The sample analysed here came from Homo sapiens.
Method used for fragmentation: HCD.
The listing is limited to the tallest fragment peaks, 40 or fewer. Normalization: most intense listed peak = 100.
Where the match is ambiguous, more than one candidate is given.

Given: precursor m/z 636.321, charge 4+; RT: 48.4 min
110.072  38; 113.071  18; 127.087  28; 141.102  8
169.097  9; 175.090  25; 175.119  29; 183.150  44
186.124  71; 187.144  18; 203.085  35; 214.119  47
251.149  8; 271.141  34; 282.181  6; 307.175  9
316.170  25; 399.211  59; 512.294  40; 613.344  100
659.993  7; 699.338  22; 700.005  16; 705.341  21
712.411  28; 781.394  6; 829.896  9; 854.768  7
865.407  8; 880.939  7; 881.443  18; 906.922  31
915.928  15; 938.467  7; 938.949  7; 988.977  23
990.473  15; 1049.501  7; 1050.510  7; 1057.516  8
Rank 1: AMLLHTDGAHERPGGDATVTISHR (prob. 0.99)
Mods: none; Molecular formula: C106H172N36O35S; Monoisotopic mass: 2541.2507 Da; Matched intensity: 57%; Cleavages seen: 13 of 23
Matched peaks: y5 = 613.344, y3 = 399.211, y4 = 512.294, immonium H = 110.072, b2 = 203.085, b18-H2O^2 = 906.922, y1 = 175.119, y6 = 712.411, a2 = 175.090, b3 = 316.170, y19^2 = 988.977, y20^3 = 705.341, b18^2 = 915.928, y5^2 = 307.175, b16^2 = 829.896, b17^2 = 865.407, y20^2 = 1057.516, LH internal = 251.149, y18^2 = 938.467, y17^2 = 880.939